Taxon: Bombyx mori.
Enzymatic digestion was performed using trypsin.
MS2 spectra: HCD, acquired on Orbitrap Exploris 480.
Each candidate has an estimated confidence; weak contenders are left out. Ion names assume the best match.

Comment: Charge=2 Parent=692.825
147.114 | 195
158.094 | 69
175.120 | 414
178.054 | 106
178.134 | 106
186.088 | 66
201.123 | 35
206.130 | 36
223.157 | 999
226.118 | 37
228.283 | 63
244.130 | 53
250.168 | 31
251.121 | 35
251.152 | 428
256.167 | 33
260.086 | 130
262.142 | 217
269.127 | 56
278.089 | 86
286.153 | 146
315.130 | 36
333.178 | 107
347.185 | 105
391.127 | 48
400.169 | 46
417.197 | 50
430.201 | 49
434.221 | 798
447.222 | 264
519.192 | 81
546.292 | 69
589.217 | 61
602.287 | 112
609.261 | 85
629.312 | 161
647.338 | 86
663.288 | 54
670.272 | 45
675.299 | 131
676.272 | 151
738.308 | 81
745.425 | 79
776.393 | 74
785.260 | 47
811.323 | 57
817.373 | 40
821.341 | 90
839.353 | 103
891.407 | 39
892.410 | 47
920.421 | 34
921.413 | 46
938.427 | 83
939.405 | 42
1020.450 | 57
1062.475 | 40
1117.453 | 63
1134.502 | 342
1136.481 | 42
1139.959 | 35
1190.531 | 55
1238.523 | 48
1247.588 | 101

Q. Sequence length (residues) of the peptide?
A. The peptide is 12 residues long.

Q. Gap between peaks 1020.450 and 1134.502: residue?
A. That is a gap of 114.052, so it matches asparagine (N) (residue mass 114.043).

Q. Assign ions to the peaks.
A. 223.16 a2, 251.15 b2, 1134.50 y10, 447.22 y4, 262.14 y2, 147.11 y1, 333.18 y3, 347.19 b3-H2O, 839.35 b7, 1247.59 y11, 821.34 b7-H2O, 647.34 y6, 609.26 b5, 938.43 b8, 738.31 b6, 776.39 y7, 158.09 internal-NA-CO, 546.29 y5, 186.09 internal-NA, 1117.45 y10-NH3, 1020.45 y9, 244.13 y2-H2O, 430.20 y4-NH3, 1238.52 b11, 921.41 b8-NH3, 891.41 y8, 201.12 internal-TV, 920.42 b8-H2O

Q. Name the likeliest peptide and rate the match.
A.
  HINEDETVNADK 99%

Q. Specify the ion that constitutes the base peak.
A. m/z 223.157 is identified as a2, representing the first 2 residues (HI), charge 1+, minus CO.

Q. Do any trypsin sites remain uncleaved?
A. Missed cleavages: none.

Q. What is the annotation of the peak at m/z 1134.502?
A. What appears at m/z 1134.502 is y10, namely the last 10 residues (NEDETVNADK), charge 1+.